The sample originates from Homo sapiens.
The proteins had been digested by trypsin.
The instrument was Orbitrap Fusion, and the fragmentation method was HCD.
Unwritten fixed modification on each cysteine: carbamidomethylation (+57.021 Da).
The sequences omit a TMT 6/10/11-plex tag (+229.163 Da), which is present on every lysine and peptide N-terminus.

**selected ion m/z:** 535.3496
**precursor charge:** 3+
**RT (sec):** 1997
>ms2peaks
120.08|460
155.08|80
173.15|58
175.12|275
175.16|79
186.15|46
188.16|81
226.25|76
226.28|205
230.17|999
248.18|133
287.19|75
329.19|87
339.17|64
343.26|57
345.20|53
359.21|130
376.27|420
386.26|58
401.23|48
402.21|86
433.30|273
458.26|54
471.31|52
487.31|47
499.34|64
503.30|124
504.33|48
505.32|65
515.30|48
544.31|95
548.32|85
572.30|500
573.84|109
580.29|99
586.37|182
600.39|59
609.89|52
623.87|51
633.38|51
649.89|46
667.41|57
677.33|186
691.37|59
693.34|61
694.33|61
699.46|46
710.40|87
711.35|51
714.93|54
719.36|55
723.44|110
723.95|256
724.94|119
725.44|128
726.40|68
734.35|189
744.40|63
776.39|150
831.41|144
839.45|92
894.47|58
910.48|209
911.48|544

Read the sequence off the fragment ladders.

The precursor is at m/z 535.3496, its charge is 3+, and its neutral mass is 1603.027 Da.

Reading the y ions from the C-terminus, with water plus a proton (19.018) as the start:
y1 376.27: +357.25 = K(+229.16)
y2 433.30: +57.03 = G
y3 548.32: +115.02 = D
Subtracting the last y ion from MH+: 1055.71 = an unresolved gap

Take a proton (1.007) as the start and read the b series from the N-terminus:
b1 287.19: +286.18 = G with the terminal +229.16
b2 386.26: +99.07 = V
b3 499.34: +113.08 = L/I
b4 600.39: +101.05 = T
b5 699.46: +99.07 = V

Given the precursor mass, the b ion at 699.46 and the y ion at 548.32 break bonds that are 357.26 apart: K(+229.16)

Assigned peptide GVITVKDGK, theoretical mass 1603.028 Da. Note that the steps do not separate L from I.

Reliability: 99%
Interpreted peaks:
  230.17 whole tag
  287.19 b1
  376.27 y1
  386.26 b2
  433.30 y2
  499.34 b3
  548.32 y3
  586.37 b7(2+)
  600.39 b4
  609.89 y7(2+)
  699.46 b5